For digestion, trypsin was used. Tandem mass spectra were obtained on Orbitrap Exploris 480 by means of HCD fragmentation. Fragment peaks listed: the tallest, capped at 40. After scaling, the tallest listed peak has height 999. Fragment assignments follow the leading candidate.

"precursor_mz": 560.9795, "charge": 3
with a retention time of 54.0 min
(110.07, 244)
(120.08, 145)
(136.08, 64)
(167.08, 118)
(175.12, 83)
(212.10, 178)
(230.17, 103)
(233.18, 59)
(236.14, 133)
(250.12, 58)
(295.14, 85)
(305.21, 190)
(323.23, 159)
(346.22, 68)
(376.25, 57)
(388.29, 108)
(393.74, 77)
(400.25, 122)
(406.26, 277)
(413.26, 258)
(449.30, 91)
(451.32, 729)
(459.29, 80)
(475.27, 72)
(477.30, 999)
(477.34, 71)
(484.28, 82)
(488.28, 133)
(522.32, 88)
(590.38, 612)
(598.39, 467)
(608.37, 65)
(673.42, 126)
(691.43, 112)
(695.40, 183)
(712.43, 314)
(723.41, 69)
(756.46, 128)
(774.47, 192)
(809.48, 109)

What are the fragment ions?
y1 +K[TMTpro] (451.32), y2 +F (598.39), y3 +N (712.43), y4 +P (809.48), b1 +[TMTpro]-T (406.26), b2 +A (477.30), b3 +I (590.38), b4 +T (691.43), y3-NH3 (695.40), b2-H2O (459.29), b4-H2O (673.42), b5-H3PO4 (774.47), a2 (449.30), int. PN (212.10), immonium F (120.08), tag ion (305.21)

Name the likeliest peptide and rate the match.
[TMTpro]-TAITT[Phospho]PNFK[TMTpro]
ID confidence: 0.99

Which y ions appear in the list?
y1, y2, y3 and y4.

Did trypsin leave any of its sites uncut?
No, none.

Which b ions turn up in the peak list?
b1, b2, b3 and b4.

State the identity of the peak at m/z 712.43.
The peak at m/z 712.43 comes from y3, that is, the last 3 residues (NFK), charge 1+.